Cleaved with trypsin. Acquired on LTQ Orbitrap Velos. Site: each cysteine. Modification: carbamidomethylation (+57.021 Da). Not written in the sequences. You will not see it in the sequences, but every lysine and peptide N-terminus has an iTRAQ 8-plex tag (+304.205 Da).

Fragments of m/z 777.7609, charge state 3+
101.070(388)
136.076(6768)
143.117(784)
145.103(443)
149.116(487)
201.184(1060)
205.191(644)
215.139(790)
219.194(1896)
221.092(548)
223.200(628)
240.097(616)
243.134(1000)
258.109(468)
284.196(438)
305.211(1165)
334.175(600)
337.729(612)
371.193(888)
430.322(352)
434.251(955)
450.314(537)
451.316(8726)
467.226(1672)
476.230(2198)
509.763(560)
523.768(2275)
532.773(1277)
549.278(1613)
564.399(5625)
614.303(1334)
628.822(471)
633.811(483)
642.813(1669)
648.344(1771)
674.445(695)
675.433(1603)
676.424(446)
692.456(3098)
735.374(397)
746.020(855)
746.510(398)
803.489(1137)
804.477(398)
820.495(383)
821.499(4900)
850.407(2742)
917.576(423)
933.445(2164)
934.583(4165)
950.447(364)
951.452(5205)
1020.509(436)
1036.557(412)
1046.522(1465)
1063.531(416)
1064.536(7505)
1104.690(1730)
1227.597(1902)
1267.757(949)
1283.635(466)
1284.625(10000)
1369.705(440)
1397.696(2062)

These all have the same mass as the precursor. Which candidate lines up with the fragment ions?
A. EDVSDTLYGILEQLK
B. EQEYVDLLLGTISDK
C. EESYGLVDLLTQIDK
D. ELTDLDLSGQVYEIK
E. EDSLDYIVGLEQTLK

EDVSDTLYGILEQLK (A). A count of matched b and y ions gives 17 for A, 2 for B, 2 for C, 3 for D and 4 for E.

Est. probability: 0.99
Matched peaks:
451.316  y1
564.399  y2
692.456  y3
821.499  y4
934.583  y5
1104.690  y7
1267.757  y8
434.251  b1
549.278  b2
648.344  b3
735.374  b4
850.407  b5
951.452  b6
1064.536  b7
1227.597  b8
1284.625  b9
1397.696  b10
674.445  y3-H2O
675.433  y3-NH3
803.489  y4-H2O
804.477  y4-NH3
933.445  b6-H2O
1046.522  b7-H2O
1369.705  a10
215.139  int(TL)
221.092  int(YG)
240.097  int(EQ-H2O)
243.134  int(LE)
258.109  int(EQ)
284.196  int(GIL)
334.175  int(LYG)
371.193  int(LEQ)
101.070  immonium Q
136.076  immonium Y
305.211  whole tag